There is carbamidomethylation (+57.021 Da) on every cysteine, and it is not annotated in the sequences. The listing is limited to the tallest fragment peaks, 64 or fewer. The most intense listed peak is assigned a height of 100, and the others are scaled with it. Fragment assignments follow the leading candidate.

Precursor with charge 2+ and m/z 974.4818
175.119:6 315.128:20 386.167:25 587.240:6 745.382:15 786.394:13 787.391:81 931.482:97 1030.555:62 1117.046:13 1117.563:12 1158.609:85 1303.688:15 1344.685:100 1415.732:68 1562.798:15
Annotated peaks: 1344.685 [y(11)], 931.482 [y(8)], 1158.609 [y(10)], 1415.732 [y(12)], 1030.555 [y(9)], 386.167 [b(4)], 315.128 [b(3)], 1562.798 [y(13)], 745.382 [y(6)], 587.240 [b(6)-NH3], 175.119 [y(1)]
Candidates, best first:
  AENAFAWQVSVEELQAR: high, 99%
Formula: C86H130N24O28; Error: +0.2 ppm; Intensity explained: 79%; Protein match: site-specific DNA-methyltransferase (adenine-specific) (hsdM, Q88DS8); Position in protein: 421-437; Protein's organism: Pseudomonas putida; Precursor neutral mass: 1946.949 Da; Stretches of unproven order: A1-N3, S10-V11, E12-A16

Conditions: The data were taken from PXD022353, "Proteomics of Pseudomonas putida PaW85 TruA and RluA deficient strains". The analysed material came from Pseudomonas putida KT2440. Recorded for this sample: strain: PaW85 (KT2440 isogenic); material: whole cells; genotype: truA deletion; medium: M9 glucose + casamino acids; time: mid-log phase. The proteins underwent trypsin digestion. Instrument for these spectra: LTQ Orbitrap XL.